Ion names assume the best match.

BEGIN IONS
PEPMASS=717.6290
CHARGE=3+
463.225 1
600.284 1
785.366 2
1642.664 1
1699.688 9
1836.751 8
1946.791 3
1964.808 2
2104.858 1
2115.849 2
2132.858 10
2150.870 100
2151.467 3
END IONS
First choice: unidentified
Measured neutral mass: 2149.865 Da

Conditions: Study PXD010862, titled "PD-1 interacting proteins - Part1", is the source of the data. The sample under study is from Mus musculus. Recorded for this sample: material: CD4+ effector T cells; extract: Strep-Tactin affinity purification of PD-1 complexes. Proteins were subjected to digestion with trypsin. Acquisition was done on Orbitrap Fusion Lumos. Fragments with a clear isotope pattern were recalculated as singly charged ions.